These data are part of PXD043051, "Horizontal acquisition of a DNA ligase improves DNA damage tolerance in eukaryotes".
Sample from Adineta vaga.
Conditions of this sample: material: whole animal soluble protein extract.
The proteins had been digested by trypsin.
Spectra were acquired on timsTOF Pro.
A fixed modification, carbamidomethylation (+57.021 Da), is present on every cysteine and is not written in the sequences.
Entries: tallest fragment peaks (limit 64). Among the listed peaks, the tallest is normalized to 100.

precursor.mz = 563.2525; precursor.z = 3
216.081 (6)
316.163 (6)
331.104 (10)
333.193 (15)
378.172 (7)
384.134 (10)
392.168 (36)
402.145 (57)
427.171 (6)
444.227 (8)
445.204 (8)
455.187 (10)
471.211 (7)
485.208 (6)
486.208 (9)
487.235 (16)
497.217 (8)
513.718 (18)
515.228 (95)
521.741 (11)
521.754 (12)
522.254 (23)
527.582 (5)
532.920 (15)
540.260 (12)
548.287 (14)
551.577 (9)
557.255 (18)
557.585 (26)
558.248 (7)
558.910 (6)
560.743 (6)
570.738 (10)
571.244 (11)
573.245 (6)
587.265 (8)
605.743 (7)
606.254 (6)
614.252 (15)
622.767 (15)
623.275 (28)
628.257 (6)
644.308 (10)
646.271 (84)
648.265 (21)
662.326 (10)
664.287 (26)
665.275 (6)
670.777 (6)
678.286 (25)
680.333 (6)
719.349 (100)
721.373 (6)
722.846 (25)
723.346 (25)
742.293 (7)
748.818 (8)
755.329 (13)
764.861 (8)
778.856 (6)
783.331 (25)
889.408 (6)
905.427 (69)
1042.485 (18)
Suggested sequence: CT[Dehydrated]SAIMHWGNSQWK
Confidence: 85%
Molecular formula: C74H106N22O20S2; Theoretical neutral mass: 1686.7395 Da; Mass error: -2.3 ppm; Share of listed intensity explained: 74%; Cleavages seen: 11 of 13; Precursor neutral mass: 1686.736 Da
Marked peaks:
- 333.193: y2
- 548.287: y4
- 662.326: y5
- 719.349: y6
- 905.427: y7
- 1042.485: y8
- 521.741: y8(2+)
- 587.265: y9(2+)
- 722.846: y12(2+)
- 331.104: b3
- 402.145: b4
- 515.228: b5
- 646.271: b6
- 783.331: b7
- 392.168: b7(2+)
- 485.208: b8(2+)
- 513.718: b9(2+)
- 570.738: b10(2+)
- 614.252: b11(2+)
- 678.286: b12(2+)
- 316.163: y2-17
- 444.227: y3-17
- 644.308: y5-18
- 384.134: b4-18
- 497.217: b5-18
- 628.257: b6-18
- 605.743: b11-17(2+)
- 216.081: a2
- 487.235: a5
- 755.329: a7
- 557.255: precursor-18(3+)
- 557.585: precursor-17(3+)
- 455.187: internal-MHW
- 571.244: b10(2+) M+1
- 723.346: y12(2+) M+1